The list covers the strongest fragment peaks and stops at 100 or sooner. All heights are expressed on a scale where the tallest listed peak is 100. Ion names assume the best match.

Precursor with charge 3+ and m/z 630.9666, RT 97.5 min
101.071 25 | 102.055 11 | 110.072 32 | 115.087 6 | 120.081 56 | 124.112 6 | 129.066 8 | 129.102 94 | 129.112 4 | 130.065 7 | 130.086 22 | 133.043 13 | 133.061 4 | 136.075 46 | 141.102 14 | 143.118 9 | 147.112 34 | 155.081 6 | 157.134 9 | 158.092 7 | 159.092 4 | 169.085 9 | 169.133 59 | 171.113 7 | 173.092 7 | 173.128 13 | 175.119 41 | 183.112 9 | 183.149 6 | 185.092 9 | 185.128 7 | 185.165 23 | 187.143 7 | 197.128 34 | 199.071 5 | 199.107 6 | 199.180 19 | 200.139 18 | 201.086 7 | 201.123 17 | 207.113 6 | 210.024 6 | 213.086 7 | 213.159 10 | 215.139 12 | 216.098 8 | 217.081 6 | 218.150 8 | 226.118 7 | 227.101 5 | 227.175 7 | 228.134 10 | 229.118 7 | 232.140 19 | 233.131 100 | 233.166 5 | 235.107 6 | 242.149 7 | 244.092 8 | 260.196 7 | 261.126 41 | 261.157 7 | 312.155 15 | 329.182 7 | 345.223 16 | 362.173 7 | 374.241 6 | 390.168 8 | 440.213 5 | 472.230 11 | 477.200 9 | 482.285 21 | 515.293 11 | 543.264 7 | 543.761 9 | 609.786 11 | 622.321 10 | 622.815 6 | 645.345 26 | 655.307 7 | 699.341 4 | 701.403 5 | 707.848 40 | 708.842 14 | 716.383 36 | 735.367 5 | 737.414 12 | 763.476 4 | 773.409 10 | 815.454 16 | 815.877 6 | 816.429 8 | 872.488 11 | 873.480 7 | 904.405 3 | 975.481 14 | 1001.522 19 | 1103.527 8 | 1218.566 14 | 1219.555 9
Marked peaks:
175.12: y1 +R
232.14: y2 +G
345.22: y3 +L
482.29: y4 +H
645.35: y5 +Y
716.38: y6 +A
815.45: y7 +V
975.48: y8 +C[+57.0215]
1218.57: y10 +DQ
609.79: y10^2
707.85: y12^2 +PV
815.88: y14^2 +TD
261.13: b2 +M[+15.9949]L
362.17: b3 +T
477.20: b4 +D
158.09: y1-NH3
543.76: y9-NH3^2
699.34: y12-NH3^2
197.13: b2-CH4SO
655.31: b6-H2O
233.13: a2
312.16: internal-DPV
440.21: internal-PVDQ
101.07: immonium Q
110.07: immonium H
129.11: immonium R
133.04: immonium C(cam)
136.08: immonium Y
Interpretation: M[+15.9949]LTDPVDQC[+57.0215]VAYHLGR (prob. 0.99)
PTMs: oxidation on M1 and carbamidomethylation on C9; Formula: C80H127N23O26S2; Share of listed intensity explained: 42%; Bond coverage: 12 of 15; Protein's organism: Homo sapiens; Neutral mass: 1889.878 Da; Residues whose order the peaks leave open: M1-L2, P5-V6, D7-Q8

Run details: Sample species: Homo sapiens. Sample conditions: strain: primary erythroid progenitor (CFU-E) cells; material: whole cell lysate; clinical group: healthy donor; treatment: unstimulated, growth factor deprived; method: label-free LC-MS/MS, Q Exactive. The peptides come from proteins digested with trypsin. The data were collected using HCD fragmentation.